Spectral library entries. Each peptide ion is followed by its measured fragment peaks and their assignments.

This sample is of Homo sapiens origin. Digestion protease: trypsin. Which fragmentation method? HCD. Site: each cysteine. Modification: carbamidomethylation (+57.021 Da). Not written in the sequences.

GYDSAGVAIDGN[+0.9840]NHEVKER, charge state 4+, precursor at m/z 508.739
129.102 10 int GV-CO
131.082 2 int SA-CO
136.076 54 immonium Y
157.097 5 int GV
157.133 16 int AI-CO
159.077 2 int SA
175.072 8 int DS-CO
175.119 12 y1
185.056 9 int DS-H2O
185.128 6 int AI
193.097 92 a2
203.066 9 int DS
216.098 4 int SAG
221.092 16 b2
228.134 9 int AGV
244.093 5
256.092 13
279.098 4 int YD
287.171 6
304.161 7 y2
313.115 5
315.165 2 int SAGV
330.952 2
331.125 17 int DSAG
336.119 6 b3
346.929 8
364.940 5
399.217 11 y6^2
402.198 5
430.194 5
430.931 4
432.258 10 y3
448.943 18
456.239 14 y7^2
513.752 4 y8^2
531.325 13 y4
533.264 2
533.752 11 y9-NH3^2
542.262 51 y9^2
551.209 6 b6
582.257 6
590.770 12 y10-H2O^2
591.269 19
599.286 5
599.776 100 y10^2
647.310 4 y11-H2O^2
647.812 8
650.280 7 b7
656.318 46 y11^2
660.368 16 y5
668.227 4
682.828 9 y12-H2O^2
691.836 84 y12^2
703.302 2 b8-H2O
721.314 4 b8
741.369 7 y13^2
767.294 4
769.879 20 y14^2
797.424 11 y6
805.398 6 y15^2
911.471 5 y7
912.463 4
1083.519 6 y9
1198.542 10 y10
Probability correct: 95%

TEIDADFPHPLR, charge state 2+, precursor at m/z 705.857
101.072 6
102.056 5 immonium E
103.022 4
110.072 16 immonium H
113.107 4
120.081 7 immonium F
128.069 4
133.573 4
134.993 6
135.048 4
135.455 4
136.076 6
141.999 4
146.093 5
173.093 4
175.119 18 y1
176.020 5
178.053 15
179.550 4
183.765 4
196.787 4
197.431 4
203.103 53 a2
205.035 6
210.025 22
212.102 4
229.118 5 int ID
231.097 100 b2
237.123 18
240.098 8
257.126 5
304.275 11
335.281 5
344.181 6 b3
363.086 4
385.255 64 y3
415.181 7 int IDAD
432.281 4
447.662 5
459.208 8 b4
496.427 5
522.314 9 y4
534.269 5 y9^2
561.171 4
585.448 4
590.811 39 y10^2
619.368 88 y5
633.531 5
645.271 7 b6
651.252 5
680.258 5
697.351 8
752.351 5
766.438 58 y6
807.711 5
881.465 42 y7
952.502 31 y8
961.608 5
998.454 6 a9
1026.447 17 b9
1067.528 61 y9
1109.188 4
1180.612 49 y10
1301.712 5
Probability correct: 99%

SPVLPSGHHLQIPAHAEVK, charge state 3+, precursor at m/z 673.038
101.071 9 immonium Q
102.055 6 immonium E
110.071 33 immonium H
120.081 16
129.102 83 y1-H2O
130.086 11 y1-NH3
136.075 9
147.113 21 y1
157.097 22 a2
169.133 12 int PV-CO
171.149 18
173.128 5
175.119 8
185.092 38 b2
185.165 7
197.128 13 int PV
199.144 7
200.139 11
201.123 7
223.155 13 int HL-CO
230.150 5
246.181 9 y2
248.160 7
251.150 22 int HL
260.196 9
266.149 14 b3-H2O
274.186 8
284.160 100 b3
310.212 6 int PVL
314.170 8
369.249 17 a4
379.172 7 int PSGH
379.233 5 b4-H2O
397.243 22 b4
446.259 7 y4
506.235 5 int PAHAE
507.819 6
516.230 7 int PSGHH
517.242 5
529.299 5
574.758 5
583.327 7
621.851 5 y11^2
629.317 6 int PSGHHL
641.826 8
665.323 4
688.346 18
719.392 8
737.880 9
744.885 5
751.409 27 y7
757.373 7
802.424 11 y15-NH3^2
810.932 91 y15^2
827.460 5
864.491 6 y8
867.474 21 y16^2
870.455 14
917.008 8 y17^2
992.549 5 y9
1096.563 19
1105.635 8 y10
1145.633 6
1148.501 6
Probability correct: 99%

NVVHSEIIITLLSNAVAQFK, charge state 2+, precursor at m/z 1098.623
110.071 29 immonium H
186.123 21 a2
214.118 39 b2
225.098 12 int HS
237.134 12 int VH
294.181 33 y2
313.186 23 b3
324.164 7 int VHS
354.138 8 int HSE
404.228 12 y3-H2O
405.216 19 y3-NH3
422.243 31 y3
450.245 68 b4
467.224 19 int HSEI
493.276 71 y4
537.278 34 b5
566.292 9
580.308 14
592.343 21 y5
601.349 11 b11-H2O^2
638.327 7 a6
648.309 28 b6-H2O
663.382 17 y6
666.319 68 b6
679.376 9
693.390 9
751.410 12 a7
761.387 9 b7-H2O
762.386 10
777.426 22 y7
779.403 100 b7
794.443 10 b15-NH3^2
802.951 23 b15^2
864.456 66 y8
866.475 7
874.483 7 b8-H2O
875.471 10
892.486 83 b8
933.526 10 y17-H2O^2
942.529 41 y17^2
977.542 59 y9
983.558 7 y18-NH3^2
988.563 9
992.063 8 y18^2
992.568 11 y18^2 13C
1005.570 55 b9
1088.609 24 b10-H2O
1089.616 46 precursor-H2O^2
1090.618 73 y10
1106.621 20 b10
1191.672 88 y11
1201.689 30 b11-H2O
1219.705 12 b11
1304.756 77 y12
1332.785 20 b12
1417.840 61 y13
1530.925 35 y14
1604.894 7 b15
1659.968 25 y15
1703.962 11 b16
1746.999 46 y16
1774.986 8 b17
1884.063 14 y17
1885.063 19 b18-H2O
Probability correct: 99%